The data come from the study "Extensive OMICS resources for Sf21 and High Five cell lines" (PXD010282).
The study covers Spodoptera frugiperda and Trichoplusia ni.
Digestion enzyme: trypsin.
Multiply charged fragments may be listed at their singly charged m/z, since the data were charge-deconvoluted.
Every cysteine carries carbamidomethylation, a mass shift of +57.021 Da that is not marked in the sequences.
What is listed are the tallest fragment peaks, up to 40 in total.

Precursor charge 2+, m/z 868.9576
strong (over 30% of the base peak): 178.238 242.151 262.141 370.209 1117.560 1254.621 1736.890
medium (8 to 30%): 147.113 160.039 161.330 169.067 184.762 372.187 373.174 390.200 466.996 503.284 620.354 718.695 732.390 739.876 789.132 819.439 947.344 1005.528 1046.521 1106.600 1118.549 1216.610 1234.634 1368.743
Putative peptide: LQQLHAQWTQLQDK, probability 0.99
Mods: none
Molecular formula: C77H121N23O23
Intensity explained: 67%
Cleavages seen: 11 of 13
Taxon: Trichoplusia ni
Stretches of unproven order: L1-Q2, T9-Q10
Fragment annotation: 147.113: y1, 242.151: b2, 262.141: y2, 370.209: b3, 372.187: y3-H2O, 373.174: y3-NH3, 390.200: y3, 503.284: y4, 620.354: b5, 732.390: y6, 739.876: y12-NH3 2+, 819.439: b7, 1005.528: b8, 1046.521: y8, 1117.560: y9, 1216.610: b10-H2O, 1234.634: b10, 1254.621: y10